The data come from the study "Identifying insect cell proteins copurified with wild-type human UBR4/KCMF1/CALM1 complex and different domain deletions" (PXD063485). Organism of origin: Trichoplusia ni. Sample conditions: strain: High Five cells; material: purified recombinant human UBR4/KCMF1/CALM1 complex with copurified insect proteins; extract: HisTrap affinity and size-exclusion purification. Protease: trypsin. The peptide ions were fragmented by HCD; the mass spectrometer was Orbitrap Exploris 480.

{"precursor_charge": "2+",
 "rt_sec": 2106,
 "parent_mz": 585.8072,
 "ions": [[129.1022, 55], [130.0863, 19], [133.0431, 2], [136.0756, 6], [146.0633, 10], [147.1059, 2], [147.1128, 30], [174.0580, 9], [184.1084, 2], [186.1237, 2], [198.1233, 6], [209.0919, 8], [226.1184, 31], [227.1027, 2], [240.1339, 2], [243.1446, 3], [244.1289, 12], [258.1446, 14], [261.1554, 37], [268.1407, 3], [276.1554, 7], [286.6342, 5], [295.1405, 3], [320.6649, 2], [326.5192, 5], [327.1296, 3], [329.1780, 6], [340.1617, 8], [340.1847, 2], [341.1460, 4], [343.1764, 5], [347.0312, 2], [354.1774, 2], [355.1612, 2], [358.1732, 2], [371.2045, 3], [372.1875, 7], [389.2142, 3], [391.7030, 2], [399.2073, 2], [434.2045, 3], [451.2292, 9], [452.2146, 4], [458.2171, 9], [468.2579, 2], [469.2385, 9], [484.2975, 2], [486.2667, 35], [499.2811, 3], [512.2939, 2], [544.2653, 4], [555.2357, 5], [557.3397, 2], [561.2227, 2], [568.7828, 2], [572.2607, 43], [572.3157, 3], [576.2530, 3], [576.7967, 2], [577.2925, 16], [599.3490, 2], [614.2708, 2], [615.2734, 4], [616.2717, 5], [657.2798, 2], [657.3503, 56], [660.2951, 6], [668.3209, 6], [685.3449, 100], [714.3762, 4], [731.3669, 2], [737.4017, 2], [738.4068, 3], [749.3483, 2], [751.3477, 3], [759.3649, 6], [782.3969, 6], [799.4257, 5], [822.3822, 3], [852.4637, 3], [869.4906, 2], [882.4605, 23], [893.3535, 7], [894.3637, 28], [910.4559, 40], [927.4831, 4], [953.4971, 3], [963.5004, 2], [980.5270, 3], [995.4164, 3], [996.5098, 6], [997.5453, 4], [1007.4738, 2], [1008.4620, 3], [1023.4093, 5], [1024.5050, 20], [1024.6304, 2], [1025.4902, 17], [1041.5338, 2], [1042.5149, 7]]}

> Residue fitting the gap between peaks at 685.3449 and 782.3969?
The separation is 97.0520, consistent with proline (P) at residue mass 97.0528.

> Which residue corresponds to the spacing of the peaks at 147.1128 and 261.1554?
The distance between the peaks is 114.0426, which fits the residue mass of asparagine (N), 114.0429.

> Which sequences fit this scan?
[Acetyl]-MQRNLPQNK 99%

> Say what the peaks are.
y1-H2O (129.10); y1-NH3 (130.09); a1 (146.06); y1 (147.11); b1 (174.06); internal-PQ-CO (198.12); internal-PQ (226.12); y2-H2O (243.14); y2-NH3 (244.13); y2 (261.16); b4++ (286.63); internal-PQN (340.16); b5++ (343.18); y3-H2O (371.20); y3-NH3 (372.19); y3 (389.21); b6++ (391.70); internal-QRN (399.21); b3 (458.22); y4-H2O (468.26); y4-NH3 (469.24); y4 (486.27); y8++ (499.28); internal-QRNL (512.29); a4 (544.27); b4-NH3 (555.24); b4 (572.26); precursor-H2O++ (576.80); precursor-NH3++ (577.29); y5 (599.35); a5 (657.35); b5-NH3 (668.32); b5 (685.34); b6 (782.40); y7-NH3 (852.46); y7 (869.49); a7 (882.46); b7 (910.46); y8-NH3 (980.53); a8 (996.51); y8 (997.55); b8-NH3 (1007.47); b8 (1024.51)

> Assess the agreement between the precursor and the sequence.
m/z (calc) = 585.8060; error = +2.0 ppm.

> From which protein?
Mediator of RNA polymerase II transcription subunit 22 (LOC113492514, A0A7E5VC29), residues 1 to 9.